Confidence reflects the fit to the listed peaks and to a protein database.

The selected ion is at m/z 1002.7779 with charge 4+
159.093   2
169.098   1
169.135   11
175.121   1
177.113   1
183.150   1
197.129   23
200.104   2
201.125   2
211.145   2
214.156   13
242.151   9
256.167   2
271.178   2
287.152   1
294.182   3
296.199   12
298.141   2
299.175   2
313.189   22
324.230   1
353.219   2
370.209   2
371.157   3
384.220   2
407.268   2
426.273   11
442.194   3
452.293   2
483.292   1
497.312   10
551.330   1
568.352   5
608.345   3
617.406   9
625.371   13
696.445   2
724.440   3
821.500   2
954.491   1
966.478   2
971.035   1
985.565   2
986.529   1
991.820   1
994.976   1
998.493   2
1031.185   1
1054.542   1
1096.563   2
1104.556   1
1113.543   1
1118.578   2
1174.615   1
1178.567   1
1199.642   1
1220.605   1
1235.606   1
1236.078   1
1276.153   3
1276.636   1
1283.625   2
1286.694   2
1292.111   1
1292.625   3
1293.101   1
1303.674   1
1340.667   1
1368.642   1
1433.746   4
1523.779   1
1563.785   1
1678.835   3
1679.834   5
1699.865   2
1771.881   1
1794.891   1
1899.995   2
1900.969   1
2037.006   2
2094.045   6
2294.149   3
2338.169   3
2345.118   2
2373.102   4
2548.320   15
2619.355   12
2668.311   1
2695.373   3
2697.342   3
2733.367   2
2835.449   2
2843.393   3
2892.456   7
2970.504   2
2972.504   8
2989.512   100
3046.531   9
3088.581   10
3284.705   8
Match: (cam)-AIAIAAGVPVVPGTDAPITSLHEAHEFSNTYGFPIIFK
Estimated probability: 75%
Peak annotations: int(AP) at 169.098 | int(VP-CO) at 169.135 | int(PI-CO) at 183.150 | int(VP) at 197.129 | int(AAG) at 200.104 | int(SL) at 201.125 | int(PI) at 211.145 | a2 at 214.156 | b2 at 242.151 | int(AIA) at 256.167 | y2 at 294.182 | int(VPV) at 296.199 | int(AAGV) at 299.175 | b3 at 313.189 | int(PII) at 324.230 | int(GVPV) at 353.219 | int(PGTD) at 371.157 | y3 at 407.268 | b4 at 426.273 | int(PGTDA) at 442.194 | b5 at 497.312 | b6 at 568.352 | y5 at 617.406 | b7 at 625.371 | a8 at 696.445 | b8 at 724.440 | b9 at 821.500 | y10 at 1199.642 | y11 at 1286.694 | y12 at 1433.746 | y14 at 1699.865 | y17 at 2037.006 | y20 at 2338.169 | y22 at 2548.320 | y23 at 2619.355 | y25 at 2835.449 | y26 at 2892.456 | y27-NH3 at 2972.504 | y27 at 2989.512 | y28 at 3088.581 | y30 at 3284.705

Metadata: The sample was taken from Homo sapiens. Protein digestion was performed with trypsin. The peptides were measured on Orbitrap Exploris 480. Peaks come from MaxQuant's processed lists, in which most multiply charged fragments are given as 1+.